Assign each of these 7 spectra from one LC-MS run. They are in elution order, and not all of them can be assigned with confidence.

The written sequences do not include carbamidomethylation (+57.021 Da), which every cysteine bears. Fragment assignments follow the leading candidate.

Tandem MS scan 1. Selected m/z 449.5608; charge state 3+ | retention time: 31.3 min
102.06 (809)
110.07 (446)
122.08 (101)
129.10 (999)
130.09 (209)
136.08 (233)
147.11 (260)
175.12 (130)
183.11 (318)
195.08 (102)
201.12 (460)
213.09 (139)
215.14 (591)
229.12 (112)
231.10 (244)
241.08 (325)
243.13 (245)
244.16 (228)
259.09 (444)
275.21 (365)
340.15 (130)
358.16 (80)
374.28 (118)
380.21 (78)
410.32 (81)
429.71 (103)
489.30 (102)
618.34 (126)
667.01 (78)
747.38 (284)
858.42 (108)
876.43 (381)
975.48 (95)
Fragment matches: none
Likeliest peptide: unidentified
Precursor neutral mass: 1345.661 Da

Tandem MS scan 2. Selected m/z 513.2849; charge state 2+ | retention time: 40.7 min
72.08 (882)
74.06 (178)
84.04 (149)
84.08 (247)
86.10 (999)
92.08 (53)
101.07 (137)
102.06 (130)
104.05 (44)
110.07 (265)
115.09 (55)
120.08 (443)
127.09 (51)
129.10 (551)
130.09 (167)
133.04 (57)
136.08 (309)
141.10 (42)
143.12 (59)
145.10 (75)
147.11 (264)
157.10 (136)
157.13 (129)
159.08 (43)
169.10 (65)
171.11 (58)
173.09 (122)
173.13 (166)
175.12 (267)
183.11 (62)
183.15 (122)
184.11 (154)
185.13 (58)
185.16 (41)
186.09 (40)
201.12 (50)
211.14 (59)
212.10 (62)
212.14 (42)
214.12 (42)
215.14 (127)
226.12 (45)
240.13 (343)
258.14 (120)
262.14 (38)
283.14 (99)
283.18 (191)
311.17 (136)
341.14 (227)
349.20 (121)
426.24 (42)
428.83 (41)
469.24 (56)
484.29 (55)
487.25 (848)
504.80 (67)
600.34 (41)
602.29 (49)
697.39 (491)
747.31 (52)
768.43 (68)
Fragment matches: none
Likeliest peptide: none found
Precursor neutral mass: 1024.555 Da

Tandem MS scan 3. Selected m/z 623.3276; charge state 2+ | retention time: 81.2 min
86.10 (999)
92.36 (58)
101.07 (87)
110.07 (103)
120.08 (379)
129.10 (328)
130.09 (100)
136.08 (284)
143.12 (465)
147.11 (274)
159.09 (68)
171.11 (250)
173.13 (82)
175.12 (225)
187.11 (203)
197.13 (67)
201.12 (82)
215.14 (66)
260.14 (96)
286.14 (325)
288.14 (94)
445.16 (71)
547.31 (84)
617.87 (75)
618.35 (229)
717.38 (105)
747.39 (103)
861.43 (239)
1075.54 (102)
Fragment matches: none
Likeliest peptide: no reliable match
Precursor neutral mass: 1244.641 Da

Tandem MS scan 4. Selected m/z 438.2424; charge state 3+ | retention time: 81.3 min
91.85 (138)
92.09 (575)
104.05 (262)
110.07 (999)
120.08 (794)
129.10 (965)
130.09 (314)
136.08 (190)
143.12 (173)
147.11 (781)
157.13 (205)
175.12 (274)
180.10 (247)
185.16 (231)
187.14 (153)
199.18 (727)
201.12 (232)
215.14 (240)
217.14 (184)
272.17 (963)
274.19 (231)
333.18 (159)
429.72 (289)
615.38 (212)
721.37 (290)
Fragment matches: none
Likeliest peptide: unidentified
Precursor neutral mass: 1311.705 Da

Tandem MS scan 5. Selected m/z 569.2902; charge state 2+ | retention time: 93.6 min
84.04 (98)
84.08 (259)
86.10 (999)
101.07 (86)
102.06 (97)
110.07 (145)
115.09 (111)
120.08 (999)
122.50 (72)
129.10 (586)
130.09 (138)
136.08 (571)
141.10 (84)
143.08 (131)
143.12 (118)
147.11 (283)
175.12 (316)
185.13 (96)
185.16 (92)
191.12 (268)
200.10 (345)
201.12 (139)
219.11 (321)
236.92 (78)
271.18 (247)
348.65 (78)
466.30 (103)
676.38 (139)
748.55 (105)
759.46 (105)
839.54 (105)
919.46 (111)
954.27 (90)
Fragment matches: none
Likeliest peptide: no confident match
Precursor neutral mass: 1136.566 Da

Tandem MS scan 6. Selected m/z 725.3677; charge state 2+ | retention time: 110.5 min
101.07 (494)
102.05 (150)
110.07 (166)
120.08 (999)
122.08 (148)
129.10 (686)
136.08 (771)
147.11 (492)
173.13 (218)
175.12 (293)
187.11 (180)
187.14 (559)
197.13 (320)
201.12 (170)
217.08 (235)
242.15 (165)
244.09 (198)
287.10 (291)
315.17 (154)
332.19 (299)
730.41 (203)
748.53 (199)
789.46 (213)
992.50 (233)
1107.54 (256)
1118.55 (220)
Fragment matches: none
Likeliest peptide: unidentified
Precursor neutral mass: 1448.721 Da

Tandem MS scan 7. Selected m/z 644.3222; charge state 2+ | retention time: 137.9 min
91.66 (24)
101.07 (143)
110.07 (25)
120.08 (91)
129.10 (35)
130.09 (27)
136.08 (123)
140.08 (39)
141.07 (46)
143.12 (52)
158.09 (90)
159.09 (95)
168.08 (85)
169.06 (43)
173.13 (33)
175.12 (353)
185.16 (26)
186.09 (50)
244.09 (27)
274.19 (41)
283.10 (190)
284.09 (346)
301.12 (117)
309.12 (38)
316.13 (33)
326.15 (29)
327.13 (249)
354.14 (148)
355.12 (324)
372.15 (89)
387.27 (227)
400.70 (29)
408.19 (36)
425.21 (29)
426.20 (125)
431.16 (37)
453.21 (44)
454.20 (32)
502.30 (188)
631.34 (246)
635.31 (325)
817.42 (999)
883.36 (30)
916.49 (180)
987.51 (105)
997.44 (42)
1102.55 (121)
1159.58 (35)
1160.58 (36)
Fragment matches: none
Likeliest peptide: unassigned
Precursor neutral mass: 1286.630 Da

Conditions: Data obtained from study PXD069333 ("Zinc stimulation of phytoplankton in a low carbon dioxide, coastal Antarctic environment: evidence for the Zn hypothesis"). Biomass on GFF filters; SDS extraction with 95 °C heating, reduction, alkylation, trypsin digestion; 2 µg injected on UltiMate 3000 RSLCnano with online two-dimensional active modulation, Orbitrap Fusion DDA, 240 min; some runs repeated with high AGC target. Recorded for this sample: organism: marine phytoplankton community (marine metagenome); material: seawater particulate biomass on GFF filter; setting: coastal Antarctic surface ocean, shipboard incubation; treatment: iron. For digestion, trypsin was used. Measured on Orbitrap Fusion.